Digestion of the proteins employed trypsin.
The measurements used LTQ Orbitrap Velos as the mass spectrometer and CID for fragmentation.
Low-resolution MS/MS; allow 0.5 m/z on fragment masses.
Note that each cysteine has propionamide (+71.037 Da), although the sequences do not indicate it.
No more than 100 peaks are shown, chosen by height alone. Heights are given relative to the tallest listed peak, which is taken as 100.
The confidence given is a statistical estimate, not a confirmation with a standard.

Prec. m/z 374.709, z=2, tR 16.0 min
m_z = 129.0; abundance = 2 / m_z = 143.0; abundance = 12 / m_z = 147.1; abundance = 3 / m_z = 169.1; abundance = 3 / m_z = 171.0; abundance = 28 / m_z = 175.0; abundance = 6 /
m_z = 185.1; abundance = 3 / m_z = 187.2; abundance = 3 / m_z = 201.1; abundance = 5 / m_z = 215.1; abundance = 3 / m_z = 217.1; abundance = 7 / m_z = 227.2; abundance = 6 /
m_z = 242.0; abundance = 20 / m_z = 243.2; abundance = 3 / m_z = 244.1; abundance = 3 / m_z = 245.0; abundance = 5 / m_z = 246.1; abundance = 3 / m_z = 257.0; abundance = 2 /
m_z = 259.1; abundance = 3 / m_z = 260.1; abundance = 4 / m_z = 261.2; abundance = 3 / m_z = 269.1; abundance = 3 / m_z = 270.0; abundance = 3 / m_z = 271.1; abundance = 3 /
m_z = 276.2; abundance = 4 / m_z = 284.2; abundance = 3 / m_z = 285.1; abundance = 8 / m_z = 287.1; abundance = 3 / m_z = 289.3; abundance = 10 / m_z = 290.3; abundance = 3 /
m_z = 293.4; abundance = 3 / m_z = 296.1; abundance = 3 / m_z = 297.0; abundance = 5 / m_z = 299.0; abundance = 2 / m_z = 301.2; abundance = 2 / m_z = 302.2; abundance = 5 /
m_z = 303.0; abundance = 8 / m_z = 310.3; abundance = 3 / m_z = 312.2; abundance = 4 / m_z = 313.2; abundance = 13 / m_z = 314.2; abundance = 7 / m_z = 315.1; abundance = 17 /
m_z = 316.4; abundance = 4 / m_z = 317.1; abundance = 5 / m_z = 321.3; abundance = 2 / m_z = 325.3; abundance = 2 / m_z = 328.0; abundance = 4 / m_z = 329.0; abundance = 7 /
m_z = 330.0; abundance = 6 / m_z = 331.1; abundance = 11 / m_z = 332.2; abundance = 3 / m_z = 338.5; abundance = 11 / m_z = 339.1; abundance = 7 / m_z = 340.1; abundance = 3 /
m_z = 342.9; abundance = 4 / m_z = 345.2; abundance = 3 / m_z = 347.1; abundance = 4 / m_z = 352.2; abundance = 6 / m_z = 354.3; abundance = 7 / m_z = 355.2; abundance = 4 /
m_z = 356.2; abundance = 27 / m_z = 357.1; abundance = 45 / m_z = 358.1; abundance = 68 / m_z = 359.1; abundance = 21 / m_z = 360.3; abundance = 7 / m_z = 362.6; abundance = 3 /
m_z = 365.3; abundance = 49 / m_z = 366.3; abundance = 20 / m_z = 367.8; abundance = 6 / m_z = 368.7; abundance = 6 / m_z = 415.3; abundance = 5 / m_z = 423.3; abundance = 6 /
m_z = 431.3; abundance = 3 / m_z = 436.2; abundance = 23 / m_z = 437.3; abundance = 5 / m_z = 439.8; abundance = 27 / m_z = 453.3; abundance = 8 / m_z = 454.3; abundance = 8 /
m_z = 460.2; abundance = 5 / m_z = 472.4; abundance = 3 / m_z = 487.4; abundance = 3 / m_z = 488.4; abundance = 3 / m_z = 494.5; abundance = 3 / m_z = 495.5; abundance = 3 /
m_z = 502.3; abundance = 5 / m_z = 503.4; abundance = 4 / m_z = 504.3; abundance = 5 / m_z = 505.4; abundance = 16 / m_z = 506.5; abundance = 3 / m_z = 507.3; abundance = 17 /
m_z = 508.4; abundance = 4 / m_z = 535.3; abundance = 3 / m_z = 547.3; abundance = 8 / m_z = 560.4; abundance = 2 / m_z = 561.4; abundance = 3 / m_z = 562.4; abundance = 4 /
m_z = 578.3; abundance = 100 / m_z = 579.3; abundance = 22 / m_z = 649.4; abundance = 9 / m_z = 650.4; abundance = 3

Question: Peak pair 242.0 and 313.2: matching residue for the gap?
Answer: The difference is 71.2, which corresponds to alanine (A), residue mass 71.0.

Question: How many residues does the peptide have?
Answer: A total of 7 residues.

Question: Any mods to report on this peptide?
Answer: No modification to report.

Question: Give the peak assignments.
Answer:
- a2, 143.0
- b2, 171.0
- y1, 175.0
- b3, 242.0
- b4, 313.2
- prec-H2O++, 365.3
- y3, 436.2
- y3 M+1, 437.3
- b5, 460.2
- y4, 507.3
- y4 M+1, 508.4
- y5, 578.3
- y5 M+1, 579.3
- y6, 649.4
- y6 M+1, 650.4

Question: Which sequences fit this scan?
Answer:
  VAAAFNR - 99%

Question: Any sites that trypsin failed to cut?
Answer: Zero.

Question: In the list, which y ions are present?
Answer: y1, y3, y4, y5 and y6.

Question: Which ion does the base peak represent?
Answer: m/z 578.3 is assigned as y5, that is, the last 5 residues (AAFNR), charge 1+.